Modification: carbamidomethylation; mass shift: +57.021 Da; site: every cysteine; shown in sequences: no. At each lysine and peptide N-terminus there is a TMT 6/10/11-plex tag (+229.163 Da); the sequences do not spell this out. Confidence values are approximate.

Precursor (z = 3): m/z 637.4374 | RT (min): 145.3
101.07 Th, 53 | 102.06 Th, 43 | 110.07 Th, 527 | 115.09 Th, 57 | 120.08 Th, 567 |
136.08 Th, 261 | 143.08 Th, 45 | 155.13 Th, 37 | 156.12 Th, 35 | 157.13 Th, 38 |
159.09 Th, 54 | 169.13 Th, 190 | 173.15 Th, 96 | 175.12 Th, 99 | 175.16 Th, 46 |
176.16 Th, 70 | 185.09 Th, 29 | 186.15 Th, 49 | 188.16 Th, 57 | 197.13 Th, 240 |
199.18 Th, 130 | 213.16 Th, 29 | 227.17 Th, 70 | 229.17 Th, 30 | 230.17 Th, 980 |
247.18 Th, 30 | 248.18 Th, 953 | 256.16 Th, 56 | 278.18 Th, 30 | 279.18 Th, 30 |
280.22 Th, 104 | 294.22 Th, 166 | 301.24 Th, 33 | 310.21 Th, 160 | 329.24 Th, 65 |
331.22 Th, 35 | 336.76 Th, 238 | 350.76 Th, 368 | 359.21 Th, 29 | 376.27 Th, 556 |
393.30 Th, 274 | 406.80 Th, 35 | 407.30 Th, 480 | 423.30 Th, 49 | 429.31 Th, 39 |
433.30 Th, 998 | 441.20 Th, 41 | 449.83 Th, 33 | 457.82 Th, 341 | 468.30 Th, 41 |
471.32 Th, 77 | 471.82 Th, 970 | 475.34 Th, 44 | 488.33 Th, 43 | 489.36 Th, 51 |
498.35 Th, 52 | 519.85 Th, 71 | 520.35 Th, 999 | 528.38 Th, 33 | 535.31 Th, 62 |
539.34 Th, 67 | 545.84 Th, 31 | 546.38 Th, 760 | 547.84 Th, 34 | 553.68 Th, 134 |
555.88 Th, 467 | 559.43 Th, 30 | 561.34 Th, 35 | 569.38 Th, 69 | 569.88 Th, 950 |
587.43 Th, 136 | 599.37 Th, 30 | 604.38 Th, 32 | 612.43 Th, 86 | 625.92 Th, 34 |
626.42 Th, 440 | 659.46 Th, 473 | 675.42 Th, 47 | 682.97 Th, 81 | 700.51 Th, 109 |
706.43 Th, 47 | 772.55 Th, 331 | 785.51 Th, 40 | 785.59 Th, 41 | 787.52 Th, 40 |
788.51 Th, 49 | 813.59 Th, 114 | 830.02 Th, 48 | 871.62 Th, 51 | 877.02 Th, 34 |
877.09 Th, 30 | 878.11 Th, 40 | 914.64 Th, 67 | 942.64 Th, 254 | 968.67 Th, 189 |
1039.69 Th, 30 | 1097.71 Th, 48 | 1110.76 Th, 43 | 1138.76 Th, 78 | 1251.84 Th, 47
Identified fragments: y1 (376.27), y2 (489.36), y4 (659.46), y5 (772.55), b1 (587.43), b1²⁺ (294.22), b7²⁺ (626.42), a1 (559.43), imm(Q) (101.07), whole tag (230.17)
Peptide call: KQPLRGIGILK
Posterior probability: 55%
Competing matches: KQPLRGIIGLK 25%; anything else 20%
Neutral mass: 1909.290 Da

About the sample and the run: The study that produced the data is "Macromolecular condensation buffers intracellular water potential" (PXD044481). Species sampled: Mus musculus. The sample: material: primary lung fibroblasts; tmt channels: control, hypoosmotic, hyperosmotic, low temperature, high temperature (duplicates) mixed in one run. Proteolytic enzyme: trypsin. MS/MS on Q Exactive, fragmentation by HCD.